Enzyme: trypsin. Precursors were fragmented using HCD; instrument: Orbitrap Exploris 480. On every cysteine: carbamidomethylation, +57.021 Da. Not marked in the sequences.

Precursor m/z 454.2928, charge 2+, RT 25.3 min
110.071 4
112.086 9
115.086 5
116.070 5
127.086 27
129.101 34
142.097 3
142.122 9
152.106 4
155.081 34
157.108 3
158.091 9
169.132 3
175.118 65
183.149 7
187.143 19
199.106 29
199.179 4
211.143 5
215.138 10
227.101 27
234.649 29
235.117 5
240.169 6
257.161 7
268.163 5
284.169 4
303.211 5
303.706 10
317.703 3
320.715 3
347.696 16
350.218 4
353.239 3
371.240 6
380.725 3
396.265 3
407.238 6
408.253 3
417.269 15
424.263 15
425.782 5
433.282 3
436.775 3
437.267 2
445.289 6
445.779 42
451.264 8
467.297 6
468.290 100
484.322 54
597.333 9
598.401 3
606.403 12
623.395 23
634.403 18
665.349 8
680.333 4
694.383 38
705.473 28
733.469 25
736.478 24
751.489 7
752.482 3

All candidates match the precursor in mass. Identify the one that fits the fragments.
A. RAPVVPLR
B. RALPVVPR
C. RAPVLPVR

C. Tally of matched b and y ions: 5 for A, 4 for B and 8 for C.

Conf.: very likely
Explained peaks: y1 = 175.12; y3 = 371.24; y4 = 484.32; y7 = 751.49; b4 = 424.26; b6 = 634.40; b6++ = 317.70; b7 = 733.47; y1-H2O = 157.11; y1-NH3 = 158.09; y2-NH3 = 257.16; y4-NH3 = 467.30; b4-NH3 = 407.24; a6 = 606.40; a7 = 705.47; p-H2O++ = 445.29; p-NH3++ = 445.78; internal-APV = 268.16; Imm-R-NH3 = 112.09